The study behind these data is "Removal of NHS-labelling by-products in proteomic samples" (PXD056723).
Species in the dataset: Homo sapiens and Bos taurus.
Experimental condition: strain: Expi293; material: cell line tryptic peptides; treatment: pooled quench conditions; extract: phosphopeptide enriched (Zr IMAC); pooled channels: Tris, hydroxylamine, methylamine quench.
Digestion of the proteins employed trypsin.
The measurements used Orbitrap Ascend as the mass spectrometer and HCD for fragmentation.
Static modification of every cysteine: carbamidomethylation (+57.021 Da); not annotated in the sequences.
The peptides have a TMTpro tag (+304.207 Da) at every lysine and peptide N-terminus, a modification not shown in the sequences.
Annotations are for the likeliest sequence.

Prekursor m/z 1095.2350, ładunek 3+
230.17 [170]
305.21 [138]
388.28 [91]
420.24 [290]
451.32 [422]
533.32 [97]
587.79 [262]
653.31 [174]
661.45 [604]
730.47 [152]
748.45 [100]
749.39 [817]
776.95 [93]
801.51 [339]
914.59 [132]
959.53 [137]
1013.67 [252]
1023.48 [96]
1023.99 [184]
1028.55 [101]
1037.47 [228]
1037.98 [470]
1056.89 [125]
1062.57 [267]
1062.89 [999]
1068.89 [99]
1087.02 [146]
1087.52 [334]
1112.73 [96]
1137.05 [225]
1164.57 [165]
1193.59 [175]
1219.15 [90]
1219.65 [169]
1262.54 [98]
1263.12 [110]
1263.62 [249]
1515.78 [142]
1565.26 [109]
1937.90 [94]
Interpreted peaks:
451.32,y1 +K
661.45,y3 +PL
420.24,b1 +D
533.32,b2 +I
749.39,b4 +TD
959.53,b6 +PL
1037.47,b16^2
1087.02,b17^2 +V
730.47,y4-H3PO4
801.51,y5-H3PO4
914.59,y6-H3PO4
1013.67,y7-H3PO4
1112.73,y8-H3PO4
1219.15,y20-H3PO4^2
1028.55,b7-H2O
1263.12,b21-H3PO4^2
1062.57,parent-H3PO4^3
305.21,whole tag
1037.98,b16^2 M+1
1087.52,b17^2 M+1
1219.65,y20-H3PO4^2 M+1
1263.62,b21-H3PO4^2 M+1
Plausible peptides:
1. DITDPLSLNTCTDEGHVVLAS(ph)PLK (prob. 0.90)
Mods: phosphorylation on S21
Theoretical neutral mass: 3282.6704 Da
Precursor mass error: +3.9 ppm
Share of listed intensity explained: 62%
Cleavages seen: 8 of 23
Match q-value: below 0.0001
Protein: 7SK snRNA methylphosphate capping enzyme (MEPCE, Q7L2J0)
Protein positions: 234-257
Neutral mass: 3282.683 Da
Stretches of unproven order: T3-D4, P5-L6, S7-H16, V18-S21, P22-L23